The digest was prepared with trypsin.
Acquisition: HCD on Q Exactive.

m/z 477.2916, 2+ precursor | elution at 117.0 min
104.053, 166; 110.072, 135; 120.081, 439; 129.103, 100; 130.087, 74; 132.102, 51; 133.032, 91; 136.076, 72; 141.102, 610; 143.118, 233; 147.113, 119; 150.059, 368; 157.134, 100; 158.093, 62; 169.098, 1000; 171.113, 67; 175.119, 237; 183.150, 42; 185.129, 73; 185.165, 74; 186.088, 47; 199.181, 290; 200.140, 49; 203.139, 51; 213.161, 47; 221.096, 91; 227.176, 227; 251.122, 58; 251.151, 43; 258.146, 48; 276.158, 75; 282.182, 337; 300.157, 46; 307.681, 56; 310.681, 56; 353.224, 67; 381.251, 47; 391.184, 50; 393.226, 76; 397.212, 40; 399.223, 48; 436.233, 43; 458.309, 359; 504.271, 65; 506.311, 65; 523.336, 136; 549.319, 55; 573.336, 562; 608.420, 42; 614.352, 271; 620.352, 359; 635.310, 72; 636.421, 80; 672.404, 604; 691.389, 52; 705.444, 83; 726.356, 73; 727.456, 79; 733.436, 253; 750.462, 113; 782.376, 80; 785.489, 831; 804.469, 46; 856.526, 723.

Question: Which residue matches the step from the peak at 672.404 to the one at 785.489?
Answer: It works out to 113.085, which fits leucine or isoleucine (L/I) (residue mass 113.084).

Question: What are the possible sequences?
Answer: PALVDALVR [strong]

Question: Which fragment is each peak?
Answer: 141.102 a_2, 157.134 int AL-CO, 158.093 y_1-NH3, 169.098 b_2, 175.119 y_1, 185.129 int AL, 185.165 int LV-CO, 213.161 int LV, 282.182 b_3, 300.157 int DAL, 381.251 b_4, 399.223 int ALVD, 458.309 y_4, 573.336 y_5, 672.404 y_6, 785.489 y_7, 856.526 y_8